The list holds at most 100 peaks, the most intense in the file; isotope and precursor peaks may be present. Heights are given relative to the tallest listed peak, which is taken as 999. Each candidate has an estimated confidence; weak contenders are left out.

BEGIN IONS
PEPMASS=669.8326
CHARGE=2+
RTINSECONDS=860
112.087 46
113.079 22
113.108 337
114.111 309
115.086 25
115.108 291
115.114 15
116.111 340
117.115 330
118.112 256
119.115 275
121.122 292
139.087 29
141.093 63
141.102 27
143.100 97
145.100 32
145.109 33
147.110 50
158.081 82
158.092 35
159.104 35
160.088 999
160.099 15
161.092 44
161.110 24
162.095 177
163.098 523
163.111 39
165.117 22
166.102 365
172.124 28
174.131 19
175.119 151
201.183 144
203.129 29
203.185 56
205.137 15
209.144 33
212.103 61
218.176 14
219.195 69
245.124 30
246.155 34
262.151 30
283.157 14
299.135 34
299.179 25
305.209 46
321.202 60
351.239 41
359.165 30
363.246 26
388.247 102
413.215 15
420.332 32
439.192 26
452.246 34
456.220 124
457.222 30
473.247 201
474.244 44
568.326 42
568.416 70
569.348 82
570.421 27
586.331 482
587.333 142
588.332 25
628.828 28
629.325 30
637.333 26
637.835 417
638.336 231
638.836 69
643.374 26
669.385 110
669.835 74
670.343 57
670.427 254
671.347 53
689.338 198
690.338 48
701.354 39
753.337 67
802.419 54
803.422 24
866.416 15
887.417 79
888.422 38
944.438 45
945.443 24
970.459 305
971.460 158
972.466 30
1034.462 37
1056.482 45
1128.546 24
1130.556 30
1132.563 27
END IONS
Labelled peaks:
mz,ion
175.12,y1
262.15,y2
473.25,y4
586.33,y5
701.35,y6
887.42,y8
452.25,b1
753.34,b4
866.42,b5
158.09,y1-NH3
245.12,y2-NH3
359.17,y3-NH3
456.22,y4-NH3
568.33,y5-H2O
689.34,b4-CH4SO
802.42,b5-CH4SO
637.84,precursor-CH4SO²⁺
669.84,precursor²⁺
299.14,int. PNS
112.09,Imm-R-NH3
305.21,whole tag
113.11,tag reporter
114.11,tag reporter
115.11,tag reporter
115.11,tag reporter
116.11,tag reporter
117.12,tag reporter
118.11,tag reporter
119.12,tag reporter
121.12,tag reporter
457.22,y4-NH3 M+1
587.33,y5 M+1
588.33,y5 M+2
638.34,precursor-CH4SO²⁺ M+1
638.84,precursor-CH4SO²⁺ M+2
690.34,b4-CH4SO M+1
803.42,b5-CH4SO M+1
888.42,y8 M+1
First choice: (+304.21)-M(+15.99)GEDIPNSR - 0.99
Modifications: an iTRAQ 8-plex tag on the N-terminus and oxidation on M1; Molecular formula: C47[13C]7H91N16[15N]O20S; Taxon: Microcystis aeruginosa; Neutral mass: 1337.651 Da; Order not fixed by the main ion series: G2-E3, P6-N7

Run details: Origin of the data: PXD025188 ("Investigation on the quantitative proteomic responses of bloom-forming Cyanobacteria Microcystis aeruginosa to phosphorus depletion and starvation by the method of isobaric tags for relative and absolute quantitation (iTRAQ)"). Taxon: Microcystis aeruginosa. The sample: strain: FACHB-905; material: cells; medium: BG-11 with varied phosphorus; time: 7 days; mixed conditions: phosphorus 5.4 mg/L (2 replicates), 0.054 mg/L (3 replicates), 0 mg/L (3 replicates); fraction: SCX fraction 5. For digestion, trypsin was used. Fragment spectra were generated by HCD and measured on Q Exactive HF.